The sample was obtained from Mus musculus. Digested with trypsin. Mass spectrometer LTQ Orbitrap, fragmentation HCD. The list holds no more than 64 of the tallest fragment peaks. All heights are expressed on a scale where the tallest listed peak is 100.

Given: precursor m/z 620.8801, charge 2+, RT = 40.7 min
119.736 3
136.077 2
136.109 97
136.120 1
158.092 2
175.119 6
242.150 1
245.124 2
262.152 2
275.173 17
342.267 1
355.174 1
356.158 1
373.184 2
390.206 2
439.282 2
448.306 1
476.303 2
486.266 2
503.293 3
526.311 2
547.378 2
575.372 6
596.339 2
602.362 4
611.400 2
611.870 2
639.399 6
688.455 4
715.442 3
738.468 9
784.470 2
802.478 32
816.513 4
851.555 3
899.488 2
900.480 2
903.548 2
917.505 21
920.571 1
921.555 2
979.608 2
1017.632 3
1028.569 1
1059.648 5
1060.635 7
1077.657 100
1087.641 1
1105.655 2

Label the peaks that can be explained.
mz,ion
175.119,y1
262.152,y2
390.206,y3
503.293,y4
602.362,y5
715.442,y6
802.478,y7
917.505,y8
1077.657,y9
439.282,b3
526.311,b4
639.399,b5
738.468,b6
851.555,b7
979.608,b8
158.092,y1-NH3
245.124,y2-NH3
373.184,y3-NH3
486.266,y4-NH3
784.470,y7-H2O
899.488,y8-H2O
900.480,y8-NH3
1059.648,y9-H2O
1060.635,y9-NH3
136.109,a1
611.400,a5
611.870,p-H2O²⁺
242.150,int LQ
476.303,int K(+32.06)DSL

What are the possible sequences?
(+32.06)-MK(+32.06)DSLVLQSR
Match probability: 90%

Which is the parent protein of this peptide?
Probable cytosolic iron-sulfur protein assembly protein CIAO1 (Ciao1, Q99KN2), residues 1 to 10.

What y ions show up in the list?
y1, y2, y3, y4, y5, y6, y7, y8 and y9.

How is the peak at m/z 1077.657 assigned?
It is y9 at m/z 1077.657: the last 9 residues (KDSLVLQSR), charge 1+.

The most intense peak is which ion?
The ion at m/z 1077.657 is y9, corresponding to the last 9 residues (KDSLVLQSR), charge 1+.